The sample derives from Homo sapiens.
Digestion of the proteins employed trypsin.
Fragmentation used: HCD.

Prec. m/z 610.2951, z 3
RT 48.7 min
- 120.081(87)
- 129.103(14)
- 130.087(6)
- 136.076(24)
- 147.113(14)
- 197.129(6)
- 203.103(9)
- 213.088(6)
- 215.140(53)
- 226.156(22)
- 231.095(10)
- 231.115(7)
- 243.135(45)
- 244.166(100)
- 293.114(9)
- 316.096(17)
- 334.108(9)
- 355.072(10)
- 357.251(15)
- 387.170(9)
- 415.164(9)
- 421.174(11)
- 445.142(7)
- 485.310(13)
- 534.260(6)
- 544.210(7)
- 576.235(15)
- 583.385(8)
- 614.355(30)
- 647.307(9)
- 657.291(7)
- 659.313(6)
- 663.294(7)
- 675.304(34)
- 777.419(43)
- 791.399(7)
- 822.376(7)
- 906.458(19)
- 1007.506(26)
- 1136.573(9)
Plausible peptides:
  LEEGM(+15.99)VFTEYEQIPK (confident, 99%)
Mass error: +1.9 ppm | Explained intensity: 86% | Protein match: Tyrosine-protein phosphatase non-receptor type 14 (PTPN14, Q15678) | Protein positions: 904-918 | Organism: Homo sapiens
Explained peaks: 147.113 y1, 244.166 y2, 357.251 y3, 485.310 y4, 614.355 y5, 777.419 y6, 906.458 y7, 1007.506 y8, 243.135 b2, 576.235 b5, 675.304 b6, 822.376 b7, 129.103 y1-18, 130.087 y1-17, 226.156 y2-18, 1136.573 y9-18, 657.291 b6-18, 215.140 a2, 647.307 a6, 293.114 internal EY, 316.096 internal EGM(+15.99)-18, 334.108 internal EGM(+15.99), 421.174 internal YEQ, 534.260 internal YEQI, 120.081 Imm-F, 136.076 Imm-Y